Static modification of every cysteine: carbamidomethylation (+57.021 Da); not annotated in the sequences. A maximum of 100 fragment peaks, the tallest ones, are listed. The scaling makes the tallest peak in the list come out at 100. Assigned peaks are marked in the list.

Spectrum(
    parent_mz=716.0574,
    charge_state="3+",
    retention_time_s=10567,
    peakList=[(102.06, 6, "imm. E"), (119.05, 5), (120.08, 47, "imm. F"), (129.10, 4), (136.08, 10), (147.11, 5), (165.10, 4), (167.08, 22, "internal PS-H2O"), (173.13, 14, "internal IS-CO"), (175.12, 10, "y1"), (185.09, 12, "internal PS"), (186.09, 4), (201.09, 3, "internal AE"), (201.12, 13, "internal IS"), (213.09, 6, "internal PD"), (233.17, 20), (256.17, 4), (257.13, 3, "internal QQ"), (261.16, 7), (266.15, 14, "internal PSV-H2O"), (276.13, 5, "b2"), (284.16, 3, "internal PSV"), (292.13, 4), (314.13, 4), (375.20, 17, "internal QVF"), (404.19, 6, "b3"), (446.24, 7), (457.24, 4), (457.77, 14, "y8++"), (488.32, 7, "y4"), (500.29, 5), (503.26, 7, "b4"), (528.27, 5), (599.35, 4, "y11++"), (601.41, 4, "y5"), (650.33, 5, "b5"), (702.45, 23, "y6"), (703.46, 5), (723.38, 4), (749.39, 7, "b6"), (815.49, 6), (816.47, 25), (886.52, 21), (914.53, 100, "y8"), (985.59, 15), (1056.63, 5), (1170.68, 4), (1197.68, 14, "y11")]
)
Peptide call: FQQVFVAEPSVPDTISILR
Confidence in the match: 0.99
Modified residues: none | Explained intensity: 67% | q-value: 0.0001 | Measured neutral mass: 2145.150 Da

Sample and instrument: Digested with trypsin. Mass spectrometer used: Q Exactive.